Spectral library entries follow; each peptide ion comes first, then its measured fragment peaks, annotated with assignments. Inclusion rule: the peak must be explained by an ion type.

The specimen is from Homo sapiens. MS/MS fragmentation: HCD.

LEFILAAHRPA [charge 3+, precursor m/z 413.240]
- peak 120.082 5145 imm(F)
- peak 215.140 7269 a2
- peak 233.166 6912 internal-FI-CO
- peak 240.638 837 y4++
- peak 243.135 2356 b2
- peak 249.124 1534 internal-EF-CO
- peak 261.161 3436 internal-FI
- peak 276.158 1336 y5++
- peak 277.119 2891 internal-EF
- peak 311.677 1458 y6++
- peak 368.217 4093 y7++
- peak 390.204 1337 b3
- peak 424.760 737 y8++
- peak 480.271 2151 y4
- peak 498.295 1924 y9++
- peak 551.308 4702 y5
- peak 622.344 8868 y6
- peak 735.431 9999 y7
Certainty: 99%

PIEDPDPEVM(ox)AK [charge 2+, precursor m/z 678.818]
- peak 129.102 954 y1-H2O
- peak 130.086 317 y1-NH3
- peak 147.113 785 y1
- peak 183.149 9999 a2
- peak 211.144 6215 b2
- peak 213.087 333 internal-DP
- peak 218.150 342 y2
- peak 340.187 2402 b3
- peak 365.185 711 y3
- peak 451.718 355 y8++
- peak 455.214 4987 b4
- peak 626.348 843 y6-CH4SO
- peak 646.821 1186 prec-CH4SO++
- peak 667.293 1126 b6
- peak 690.349 4087 y6
- peak 838.429 1130 y8-CH4SO
- peak 893.387 424 b8
- peak 902.428 5541 y8
- peak 953.456 352 y9-CH4SO
- peak 1017.454 1727 y9
- peak 1146.499 2849 y10
Certainty: 99%